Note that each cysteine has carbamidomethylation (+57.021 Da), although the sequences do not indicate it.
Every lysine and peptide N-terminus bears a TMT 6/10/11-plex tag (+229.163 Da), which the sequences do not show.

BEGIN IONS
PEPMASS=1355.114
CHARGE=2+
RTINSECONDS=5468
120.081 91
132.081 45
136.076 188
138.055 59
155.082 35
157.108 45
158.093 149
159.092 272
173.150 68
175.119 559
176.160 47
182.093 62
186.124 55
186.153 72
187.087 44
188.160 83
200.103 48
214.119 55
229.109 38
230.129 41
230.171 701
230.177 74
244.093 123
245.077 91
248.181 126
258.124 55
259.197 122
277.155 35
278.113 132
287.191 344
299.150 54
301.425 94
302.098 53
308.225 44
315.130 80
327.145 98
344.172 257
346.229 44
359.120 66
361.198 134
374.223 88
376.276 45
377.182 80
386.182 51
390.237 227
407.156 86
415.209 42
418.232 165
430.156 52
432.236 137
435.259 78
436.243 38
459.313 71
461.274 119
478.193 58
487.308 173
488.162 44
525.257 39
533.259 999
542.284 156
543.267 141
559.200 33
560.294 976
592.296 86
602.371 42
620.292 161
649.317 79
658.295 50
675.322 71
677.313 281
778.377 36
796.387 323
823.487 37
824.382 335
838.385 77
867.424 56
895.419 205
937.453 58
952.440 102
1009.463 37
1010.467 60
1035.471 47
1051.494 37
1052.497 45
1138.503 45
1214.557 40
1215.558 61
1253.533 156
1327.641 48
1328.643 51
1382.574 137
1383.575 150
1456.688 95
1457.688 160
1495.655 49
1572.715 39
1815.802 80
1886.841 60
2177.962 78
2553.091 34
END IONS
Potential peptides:
- GMDSGFAGGEDEIYNVYDQAWR (near certain, 99%)
Modified residues: only the fixed ones; Elemental formula: C116[13C]4H170N29[15N]O40S; Monoisotopic mass: 2708.2016 Da; Explained intensity: 80%; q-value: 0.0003; Protein: SNW domain-containing protein 1 (Snw1, Q9CSN1); Protein positions: 417-438; Organism: Mus musculus; Precursor neutral mass: 2708.213 Da
Interpreted peaks:
  120.081 F immonium
  136.076 Y immonium
  157.108 y1-H2O
  158.093 y1-NH3
  159.092 W immonium
  175.119 y1
  186.124 internal NV-CO
  200.103 internal QA
  214.119 internal NV
  230.129 internal AW-CO
  230.171 intact tag
  244.093 internal DQ
  245.077 internal ED
  258.124 internal AW
  259.197 a1
  277.155 internal IY
  278.113 internal YN
  287.191 b1
  302.098 internal GED
  315.130 internal DQA
  344.172 y2-NH3
  359.120 internal GGED
  361.198 y2
  377.182 internal YNV
  386.182 internal QAW
  390.237 a2
  407.156 internal YDQ
  415.209 y3-NH3
  418.232 b2
  432.236 y3
  478.193 internal YDQA
  533.259 b3
  542.284 y4-H2O
  543.267 y4-NH3
  560.294 y4
  592.296 a4
  620.292 b4
  649.317 a5
  658.295 y5-NH3
  675.322 y5
  677.313 b5
  796.387 a6
  824.382 b6
  838.385 y6
  867.424 a7
  895.419 b7
  937.453 y7
  952.440 b8
  1009.463 b9
  1051.494 y8
  1052.497 y8 isotope
  1138.503 b10
  1214.557 y9
  1253.533 b11
  1327.641 y10
  1328.643 y10 isotope
  1382.574 b12
  1383.575 b12 isotope
  1456.688 y11
  1457.688 y11 isotope
  1495.655 b13

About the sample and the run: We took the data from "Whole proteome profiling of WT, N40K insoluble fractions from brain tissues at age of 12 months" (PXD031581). The sample comes from Mus musculus. Enzyme: trypsin. MS2 spectra: HCD, acquired on Q Exactive HF.